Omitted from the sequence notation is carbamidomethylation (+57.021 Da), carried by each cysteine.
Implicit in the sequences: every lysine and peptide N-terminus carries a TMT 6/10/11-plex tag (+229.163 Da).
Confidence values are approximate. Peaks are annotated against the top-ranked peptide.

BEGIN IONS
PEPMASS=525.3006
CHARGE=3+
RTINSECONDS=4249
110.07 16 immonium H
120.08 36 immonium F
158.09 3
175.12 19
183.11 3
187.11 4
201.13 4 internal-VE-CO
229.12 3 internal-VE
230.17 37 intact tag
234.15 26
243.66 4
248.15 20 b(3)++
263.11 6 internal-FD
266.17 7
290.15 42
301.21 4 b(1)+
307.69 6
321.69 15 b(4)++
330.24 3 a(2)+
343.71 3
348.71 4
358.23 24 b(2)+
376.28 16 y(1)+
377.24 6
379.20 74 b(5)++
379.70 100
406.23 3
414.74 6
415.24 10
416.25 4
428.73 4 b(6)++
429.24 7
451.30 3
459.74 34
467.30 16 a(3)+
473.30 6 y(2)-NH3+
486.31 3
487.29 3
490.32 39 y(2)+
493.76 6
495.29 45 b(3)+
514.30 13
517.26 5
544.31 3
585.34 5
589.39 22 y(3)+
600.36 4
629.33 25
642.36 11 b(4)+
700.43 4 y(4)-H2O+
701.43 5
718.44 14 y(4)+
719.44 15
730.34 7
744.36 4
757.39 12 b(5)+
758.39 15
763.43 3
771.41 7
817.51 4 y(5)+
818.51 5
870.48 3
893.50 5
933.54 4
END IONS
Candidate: AGHFDVEVNK
Reliability: 99%
PTMs: only the fixed ones
Mass error: +8.5 ppm
Bonds covered: 9 of 9
Source protein: Adenosylhomocysteinase (ahcY, B8G010)
Neutral mass: 1572.880 Da
Order taken from the database: none

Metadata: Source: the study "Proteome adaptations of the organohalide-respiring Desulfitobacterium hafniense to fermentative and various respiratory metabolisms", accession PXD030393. The sample under study is from Desulfitobacterium hafniense DCB-2. Recorded for this sample: strain: DCB-2; material: cells; extract: OFF-Gel peptide fraction; fraction: 05. Protease for the digest: trypsin. The fragmentation method was HCD, and the measurements were made on Orbitrap Fusion Lumos.